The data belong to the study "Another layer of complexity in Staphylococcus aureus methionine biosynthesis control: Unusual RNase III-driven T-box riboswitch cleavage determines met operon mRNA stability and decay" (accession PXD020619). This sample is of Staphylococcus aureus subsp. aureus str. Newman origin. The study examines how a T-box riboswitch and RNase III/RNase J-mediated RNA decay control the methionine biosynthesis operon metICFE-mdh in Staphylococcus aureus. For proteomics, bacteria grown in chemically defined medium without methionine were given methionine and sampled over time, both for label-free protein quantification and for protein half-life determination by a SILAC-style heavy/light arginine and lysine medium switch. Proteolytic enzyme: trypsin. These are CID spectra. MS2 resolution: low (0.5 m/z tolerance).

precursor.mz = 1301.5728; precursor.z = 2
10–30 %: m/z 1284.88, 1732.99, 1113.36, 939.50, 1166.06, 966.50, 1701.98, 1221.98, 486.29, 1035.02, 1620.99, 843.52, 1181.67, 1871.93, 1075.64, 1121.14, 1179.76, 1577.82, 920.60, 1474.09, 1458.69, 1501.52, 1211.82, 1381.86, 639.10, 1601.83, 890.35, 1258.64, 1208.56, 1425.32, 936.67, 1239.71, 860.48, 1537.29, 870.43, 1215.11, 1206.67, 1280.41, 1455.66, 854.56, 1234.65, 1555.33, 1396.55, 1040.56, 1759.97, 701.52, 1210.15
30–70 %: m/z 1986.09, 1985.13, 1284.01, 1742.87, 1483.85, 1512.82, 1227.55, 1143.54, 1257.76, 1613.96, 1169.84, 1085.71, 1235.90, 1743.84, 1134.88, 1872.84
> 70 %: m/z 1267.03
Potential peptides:
- IGNYC(+57.02)FDIFK(+8.01)DMTEELANDANN: tentative
Observed mass: 2601.131 Da
Ion assignments: 843.52 y8-NH3 | 860.48 y8 | 870.43 b7 | 936.67 b15 2+ | 966.50 b8-NH3 | 1085.71 b18 2+ | 1235.90 b21 2+ | 1267.03 b10 | 1381.86 b11 | 1512.82 b12 | 1601.83 y14-H2O | 1613.96 b13 | 1732.99 y15 | 1742.87 b14 | 1743.84 b14 isotope | 1871.93 b15 | 1872.84 b15 isotope | 1985.13 b16 | 1986.09 b16 isotope